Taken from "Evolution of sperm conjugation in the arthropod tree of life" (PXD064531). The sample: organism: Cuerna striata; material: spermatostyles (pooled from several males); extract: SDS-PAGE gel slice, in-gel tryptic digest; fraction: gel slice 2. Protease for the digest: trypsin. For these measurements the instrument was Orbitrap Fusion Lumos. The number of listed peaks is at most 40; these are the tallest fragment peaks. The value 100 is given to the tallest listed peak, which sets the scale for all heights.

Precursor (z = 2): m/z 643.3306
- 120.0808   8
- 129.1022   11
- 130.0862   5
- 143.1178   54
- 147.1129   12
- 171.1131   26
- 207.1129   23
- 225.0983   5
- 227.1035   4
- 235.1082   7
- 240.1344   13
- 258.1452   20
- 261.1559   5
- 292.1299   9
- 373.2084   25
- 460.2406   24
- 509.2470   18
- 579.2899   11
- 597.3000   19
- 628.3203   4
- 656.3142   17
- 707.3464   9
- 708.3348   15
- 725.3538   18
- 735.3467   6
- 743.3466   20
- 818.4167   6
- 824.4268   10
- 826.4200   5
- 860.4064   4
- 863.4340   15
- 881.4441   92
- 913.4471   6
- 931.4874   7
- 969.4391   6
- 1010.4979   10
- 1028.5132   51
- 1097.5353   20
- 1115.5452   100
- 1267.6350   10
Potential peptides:
  GISFGVQHSPEK (0.99)
Theoretical neutral mass: 1284.6463 Da
Share of listed intensity explained: 86%
Protein: Uncharacterized protein (g.16211, A0A1B6GUT6)
Order not fixed by the main ion series: G1-I2
Assigned peaks:
- 120.0808   8 [immonium F]
- 129.1022   11 [y1-H2O+]
- 130.0862   5 [y1-NH3+]
- 143.1178   54 [a2+]
- 147.1129   12 [y1+]
- 171.1131   26 [b2+]
- 207.1129   23 [internal SF-CO]
- 225.0983   5 [internal HS]
- 227.1035   4 [internal PE]
- 235.1082   7 [internal SF]
- 240.1344   13 [b3-H2O+]
- 258.1452   20 [b3+]
- 261.1559   5 [?]
- 292.1299   9 [internal SFG]
- 373.2084   25 [y3+]
- 460.2406   24 [y4+]
- 509.2470   18 [?]
- 579.2899   11 [y5-H2O+]
- 597.3000   19 [y5+]
- 628.3203   4 [?]
- 656.3142   17 [?]
- 707.3464   9 [y6-H2O+]
- 708.3348   15 [y6-NH3+]
- 725.3538   18 [y6+]
- 735.3467   6 [?]
- 743.3466   20 [?]
- 818.4167   6 [?]
- 824.4268   10 [y7+]
- 826.4200   5 [b8+]
- 860.4064   4 [?]
- 863.4340   15 [y8-H2O+]
- 881.4441   92 [y8+]
- 913.4471   6 [b9+]
- 931.4874   7 [?]
- 969.4391   6 [?]
- 1010.4979   10 [b10+]
- 1028.5132   51 [y9+]
- 1097.5353   20 [y10-H2O+]
- 1115.5452   100 [y10+]
- 1267.6350   10 [?]